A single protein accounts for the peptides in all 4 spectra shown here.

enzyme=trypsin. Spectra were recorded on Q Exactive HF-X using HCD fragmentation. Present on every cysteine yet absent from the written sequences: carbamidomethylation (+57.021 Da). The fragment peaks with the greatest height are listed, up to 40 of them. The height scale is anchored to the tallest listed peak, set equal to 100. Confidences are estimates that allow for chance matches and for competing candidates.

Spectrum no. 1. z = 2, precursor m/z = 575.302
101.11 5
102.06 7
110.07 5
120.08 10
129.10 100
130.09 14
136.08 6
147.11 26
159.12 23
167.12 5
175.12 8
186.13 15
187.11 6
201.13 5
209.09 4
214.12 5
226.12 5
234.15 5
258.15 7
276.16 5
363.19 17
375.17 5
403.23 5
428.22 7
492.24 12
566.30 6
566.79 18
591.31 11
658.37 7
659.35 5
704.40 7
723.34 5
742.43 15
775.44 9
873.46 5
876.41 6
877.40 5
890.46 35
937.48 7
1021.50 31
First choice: KMDALVESEK
Estimated probability: 99%
Ion assignments:
147.11 y1
276.16 y2
363.19 y3
492.24 y4
591.31 y5
704.40 y6
775.44 y7
890.46 y8
1021.50 y9
375.17 b3
658.37 b6
129.10 y1-H2O
130.09 y1-NH3
258.15 y2-H2O
101.11 a1
566.30 precursor-H2O++
566.79 precursor-NH3++
102.06 immonium E

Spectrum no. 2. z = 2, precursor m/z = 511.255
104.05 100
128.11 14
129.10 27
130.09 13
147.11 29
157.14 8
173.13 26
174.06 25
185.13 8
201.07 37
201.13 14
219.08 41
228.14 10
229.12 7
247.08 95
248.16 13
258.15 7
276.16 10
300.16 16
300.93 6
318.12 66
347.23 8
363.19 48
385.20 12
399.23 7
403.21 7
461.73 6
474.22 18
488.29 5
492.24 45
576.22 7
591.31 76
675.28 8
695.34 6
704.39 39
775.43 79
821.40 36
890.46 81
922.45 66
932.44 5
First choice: MDALVESEK
Estimated probability: 99%
Ion assignments:
147.11 y1
276.16 y2
363.19 y3
492.24 y4
591.31 y5
704.39 y6
775.43 y7
890.46 y8
247.08 b2
318.12 b3
129.10 y1-H2O
130.09 y1-NH3
258.15 y2-H2O
474.22 y4-H2O
219.08 a2
157.14 int(AL-CO)
185.13 int(AL)
201.13 int(VE-CO)
229.12 int(VE)
300.16 int(DAL)
399.23 int(DALV)
104.05 immonium M

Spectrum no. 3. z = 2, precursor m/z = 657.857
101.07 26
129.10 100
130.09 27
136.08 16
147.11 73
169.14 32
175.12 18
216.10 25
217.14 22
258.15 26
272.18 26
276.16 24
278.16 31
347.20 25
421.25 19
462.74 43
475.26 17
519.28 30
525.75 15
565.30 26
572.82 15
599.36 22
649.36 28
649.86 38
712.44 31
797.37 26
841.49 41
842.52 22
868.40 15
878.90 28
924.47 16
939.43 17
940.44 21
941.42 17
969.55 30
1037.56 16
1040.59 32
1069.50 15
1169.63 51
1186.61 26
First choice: KGPFIDEHLMK
Estimated probability: 99%
Ion assignments:
147.11 y1
278.16 y2
565.30 y9++
1186.61 y10
272.18 b5++
924.47 b8
462.74 b8++
1037.56 b9
519.28 b9++
129.10 y1-H2O
130.09 y1-NH3

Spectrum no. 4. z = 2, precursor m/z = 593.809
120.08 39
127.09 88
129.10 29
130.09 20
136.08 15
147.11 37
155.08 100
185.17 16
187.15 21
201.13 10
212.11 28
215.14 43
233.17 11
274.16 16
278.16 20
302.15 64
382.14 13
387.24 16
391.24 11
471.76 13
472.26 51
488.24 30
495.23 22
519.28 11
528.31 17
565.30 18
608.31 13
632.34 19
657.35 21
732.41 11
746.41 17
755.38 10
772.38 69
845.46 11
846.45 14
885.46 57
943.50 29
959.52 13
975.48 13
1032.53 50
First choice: GPFIDEHLMK
Estimated probability: 99%
Ion assignments:
147.11 y1
278.16 y2
391.24 y3
528.31 y4
657.35 y5
772.38 y6
885.46 y7
1032.53 y8
565.30 y9++
155.08 b2
302.15 b3
129.10 y1-H2O
130.09 y1-NH3
127.09 a2
274.16 a3
382.14 int(DEH)
495.23 int(IDEH)
120.08 immonium F

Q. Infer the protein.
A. Small ribosomal subunit protein uS19 (rpsS, A0A2R7ZUA7, Carnobacterium divergens).

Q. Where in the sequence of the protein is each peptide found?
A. KGPFIDEHLMK (7-17), GPFIDEHLMK (8-17), KMDALVESEK (18-27), MDALVESEK (19-27).

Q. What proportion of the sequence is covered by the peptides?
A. Coverage = 21/92 residues = 23%.